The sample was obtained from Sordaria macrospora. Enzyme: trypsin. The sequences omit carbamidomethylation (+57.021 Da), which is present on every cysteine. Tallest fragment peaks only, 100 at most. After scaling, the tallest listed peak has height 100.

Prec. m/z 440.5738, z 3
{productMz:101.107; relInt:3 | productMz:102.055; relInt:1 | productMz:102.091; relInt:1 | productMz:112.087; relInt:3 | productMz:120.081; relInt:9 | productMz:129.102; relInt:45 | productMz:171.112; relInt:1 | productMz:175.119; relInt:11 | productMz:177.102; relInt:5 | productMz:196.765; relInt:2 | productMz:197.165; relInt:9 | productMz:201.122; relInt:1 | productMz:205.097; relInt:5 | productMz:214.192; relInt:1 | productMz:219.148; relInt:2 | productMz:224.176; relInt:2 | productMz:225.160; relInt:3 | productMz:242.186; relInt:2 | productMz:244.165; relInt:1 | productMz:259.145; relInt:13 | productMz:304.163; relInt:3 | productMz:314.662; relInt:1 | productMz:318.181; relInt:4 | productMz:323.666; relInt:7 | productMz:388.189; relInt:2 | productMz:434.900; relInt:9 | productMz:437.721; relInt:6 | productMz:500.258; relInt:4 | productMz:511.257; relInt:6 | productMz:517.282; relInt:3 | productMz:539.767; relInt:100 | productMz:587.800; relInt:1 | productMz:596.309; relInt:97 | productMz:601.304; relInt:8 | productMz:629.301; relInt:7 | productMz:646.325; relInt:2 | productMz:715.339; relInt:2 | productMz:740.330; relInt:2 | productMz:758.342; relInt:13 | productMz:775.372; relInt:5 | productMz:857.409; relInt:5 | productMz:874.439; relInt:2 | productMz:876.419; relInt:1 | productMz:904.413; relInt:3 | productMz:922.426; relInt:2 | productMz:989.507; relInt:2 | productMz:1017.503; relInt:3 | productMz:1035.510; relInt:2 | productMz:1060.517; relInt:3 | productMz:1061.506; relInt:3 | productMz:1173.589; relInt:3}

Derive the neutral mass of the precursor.
M = (m/z − 1.00728) × 3 = 1318.700 Da.

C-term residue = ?
R, that is, arginine.

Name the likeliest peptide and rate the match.
  KLGFVEEGRER | very high

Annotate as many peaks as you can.
y1 at 175.119 | y2 at 304.163 | y4 at 517.282 | y4^2 at 259.145 | y5 at 646.325 | y5^2 at 323.666 | y6 at 775.372 | y6^2 at 388.189 | y7 at 874.439 | y7^2 at 437.721 | y8^2 at 511.257 | y9^2 at 539.767 | y10^2 at 596.309 | b2 at 242.186 | y4-17 at 500.258 | y5-17 at 629.301 | y5-18^2 at 314.662 | y6-17 at 758.342 | y7-17 at 857.409 | y9-18 at 1060.517 | y9-17 at 1061.506 | y10-18 at 1173.589 | y10-17^2 at 587.800 | b2-18 at 224.176 | b2-17 at 225.160 | a1 at 101.107 | a2 at 214.192 | precursor-17^3 at 434.900 | internal LG at 171.112 | internal GF-28 at 177.102 | internal GF at 205.097 | internal LGF at 318.181 | Imm-E at 102.055 | Imm-R-17 at 112.087 | Imm-F at 120.081

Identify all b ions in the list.
b2.